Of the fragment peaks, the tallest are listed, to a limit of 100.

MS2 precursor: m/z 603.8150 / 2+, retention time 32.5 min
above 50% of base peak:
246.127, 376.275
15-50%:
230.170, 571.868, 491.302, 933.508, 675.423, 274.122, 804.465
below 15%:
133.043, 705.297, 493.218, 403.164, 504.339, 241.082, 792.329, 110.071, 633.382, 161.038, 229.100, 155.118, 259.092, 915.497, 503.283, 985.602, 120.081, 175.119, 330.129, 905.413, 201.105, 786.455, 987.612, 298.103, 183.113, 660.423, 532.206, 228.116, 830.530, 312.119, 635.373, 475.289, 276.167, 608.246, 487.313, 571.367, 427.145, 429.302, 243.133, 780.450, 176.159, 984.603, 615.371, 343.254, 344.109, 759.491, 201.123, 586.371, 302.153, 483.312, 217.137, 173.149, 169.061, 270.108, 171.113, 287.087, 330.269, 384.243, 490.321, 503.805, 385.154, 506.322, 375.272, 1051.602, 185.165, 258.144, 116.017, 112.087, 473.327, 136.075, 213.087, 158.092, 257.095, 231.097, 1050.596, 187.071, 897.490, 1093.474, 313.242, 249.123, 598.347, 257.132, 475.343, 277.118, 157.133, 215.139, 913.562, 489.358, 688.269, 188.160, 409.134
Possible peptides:
- C(cam)IEEAIDK(tmt) [98%]
Share of listed intensity explained: 58%
Bonds covered: 5 of 7
Neutral mass: 1205.615 Da
Order not fixed by the main ion series: C1-I2, A5-I6
Annotated peaks:
  133.043 a1+
  215.139 internal-IE-CO
  230.170 cleaved tag
  231.097 internal-EE-CO
  241.082 internal-EE-H2O
  243.133 internal-IE
  246.127 a2+
  259.092 internal-EE
  274.122 b2+
  312.119 internal-EEA-H2O
  330.129 internal-EEA
  376.275 y1+
  385.154 b3-H2O+
  403.164 b3+
  491.302 y2+
  532.206 b4+
  586.371 y3-H2O+
  675.423 y4+
  786.455 y5-H2O+
  804.465 y5+
  915.497 y6-H2O+
  933.508 y6+

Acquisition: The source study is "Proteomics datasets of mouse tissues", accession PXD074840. The origin of the sample is Mus musculus. Experimental condition: strain: C57BL/6N; sex: male and female mixed in TMT set. Cleavage enzyme: trypsin. Instrument: Orbitrap Exploris 240, HCD.